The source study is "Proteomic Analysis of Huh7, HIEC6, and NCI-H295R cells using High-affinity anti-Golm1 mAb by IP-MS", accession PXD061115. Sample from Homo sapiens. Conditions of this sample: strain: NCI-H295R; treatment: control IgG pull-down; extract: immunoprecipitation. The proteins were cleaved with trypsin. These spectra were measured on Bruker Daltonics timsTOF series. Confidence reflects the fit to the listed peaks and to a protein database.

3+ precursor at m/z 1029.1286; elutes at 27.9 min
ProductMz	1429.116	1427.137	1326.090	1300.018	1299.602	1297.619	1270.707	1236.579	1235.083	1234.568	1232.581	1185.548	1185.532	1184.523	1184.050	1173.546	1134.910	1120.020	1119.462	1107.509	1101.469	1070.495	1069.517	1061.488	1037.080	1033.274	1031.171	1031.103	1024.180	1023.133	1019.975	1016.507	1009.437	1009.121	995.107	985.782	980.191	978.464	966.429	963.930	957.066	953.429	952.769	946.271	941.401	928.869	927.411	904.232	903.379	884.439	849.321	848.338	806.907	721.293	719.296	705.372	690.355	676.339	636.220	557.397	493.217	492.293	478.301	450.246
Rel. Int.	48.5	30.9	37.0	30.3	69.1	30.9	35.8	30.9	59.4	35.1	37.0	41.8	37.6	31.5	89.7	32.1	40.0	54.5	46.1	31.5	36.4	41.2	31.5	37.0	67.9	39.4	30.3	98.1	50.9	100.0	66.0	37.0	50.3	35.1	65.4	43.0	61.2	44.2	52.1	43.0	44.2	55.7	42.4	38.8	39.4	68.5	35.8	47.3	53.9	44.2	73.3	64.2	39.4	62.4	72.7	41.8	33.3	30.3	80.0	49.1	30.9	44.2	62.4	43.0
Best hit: MTEEEVETVLAGHEDSNGC[+57.0215]INYEAFLK 60%
Neutral mass: 3084.364 Da
Assigned peaks: 478.301 (y4) | 719.296 (b6) | 848.338 (b7) | 884.439 (y7) | 927.411 (y16++) | 1023.133 (precursor-H2O+++) | 1101.469 (b20++) | 1184.050 (y21++) | 1232.581 (b11) | 1427.137 (y25++)